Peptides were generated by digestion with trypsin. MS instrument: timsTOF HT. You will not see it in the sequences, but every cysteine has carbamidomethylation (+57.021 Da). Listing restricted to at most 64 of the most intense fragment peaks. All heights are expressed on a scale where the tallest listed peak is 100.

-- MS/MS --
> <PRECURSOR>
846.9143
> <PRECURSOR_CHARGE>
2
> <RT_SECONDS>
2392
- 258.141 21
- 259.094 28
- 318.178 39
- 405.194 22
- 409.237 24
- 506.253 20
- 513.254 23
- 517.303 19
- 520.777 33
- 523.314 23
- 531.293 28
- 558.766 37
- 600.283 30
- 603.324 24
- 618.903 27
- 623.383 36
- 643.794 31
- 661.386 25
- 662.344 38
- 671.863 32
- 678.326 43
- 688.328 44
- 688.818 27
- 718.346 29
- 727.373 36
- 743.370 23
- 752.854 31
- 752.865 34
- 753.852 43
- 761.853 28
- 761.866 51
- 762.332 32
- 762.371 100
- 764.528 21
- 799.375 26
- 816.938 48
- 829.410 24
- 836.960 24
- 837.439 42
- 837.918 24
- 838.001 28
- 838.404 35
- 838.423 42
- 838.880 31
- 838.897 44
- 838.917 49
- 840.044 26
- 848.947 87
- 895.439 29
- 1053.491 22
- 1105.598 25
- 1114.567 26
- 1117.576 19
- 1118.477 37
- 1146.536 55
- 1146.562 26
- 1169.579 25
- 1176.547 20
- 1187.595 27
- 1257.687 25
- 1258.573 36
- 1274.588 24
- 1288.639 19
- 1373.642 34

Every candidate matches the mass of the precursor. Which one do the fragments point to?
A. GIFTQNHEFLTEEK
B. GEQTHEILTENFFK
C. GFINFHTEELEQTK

Chosen: A (GIFTQNHEFLTEEK).

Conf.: 99%
Peaks accounted for: 405.194: y(3) | 506.253: y(4) | 895.439: y(7) | 1146.536: y(9) | 1274.588: y(10) | 688.328: y(11)++ | 761.866: y(12)++ | 318.178: b(3) | 1187.595: b(10) | 1288.639: b(11) | 258.141: y(2)-H2O | 752.854: y(12)-H2O++ | 1169.579: b(10)-H2O | 837.918: p-H2O++ | 838.404: p-NH3++ | 838.423: p-H2O++ isotope